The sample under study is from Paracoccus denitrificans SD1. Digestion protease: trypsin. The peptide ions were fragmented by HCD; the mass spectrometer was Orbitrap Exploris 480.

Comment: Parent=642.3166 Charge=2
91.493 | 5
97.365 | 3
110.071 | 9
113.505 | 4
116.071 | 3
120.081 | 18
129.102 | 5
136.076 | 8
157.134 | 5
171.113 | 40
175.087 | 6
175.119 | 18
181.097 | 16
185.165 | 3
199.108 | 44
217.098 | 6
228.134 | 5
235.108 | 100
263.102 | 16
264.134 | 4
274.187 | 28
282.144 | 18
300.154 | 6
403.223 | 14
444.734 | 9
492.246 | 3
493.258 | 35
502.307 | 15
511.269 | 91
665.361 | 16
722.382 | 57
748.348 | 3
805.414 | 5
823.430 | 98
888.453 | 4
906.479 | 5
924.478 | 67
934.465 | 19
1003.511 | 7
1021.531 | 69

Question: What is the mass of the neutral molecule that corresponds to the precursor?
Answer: 1282.619 Da = 2 × (m/z − 1.00728).

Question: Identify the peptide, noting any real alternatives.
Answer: DFPTTGYVEVR (prob. 99%)

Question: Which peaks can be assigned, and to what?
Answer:
120.081: F immonium
136.076: Y immonium
171.113: int. PT-CO
175.119: y1
181.097: int. PT-H2O
199.108: int. PT
235.108: a2
263.102: b2
274.187: y2
282.144: int. PTT-H2O
300.154: int. PTT
511.269: y9++
665.361: y5
722.382: y6
805.414: y7-H2O
823.430: y7
924.478: y8
1003.511: y9-H2O
1021.531: y9

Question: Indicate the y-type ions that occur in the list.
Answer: y1, y2, y5, y6, y7, y8 and y9.

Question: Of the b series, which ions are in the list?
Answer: b2.

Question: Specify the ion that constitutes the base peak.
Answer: What appears at m/z 235.108 is a2, namely the first 2 residues (DF), charge 1+, minus CO.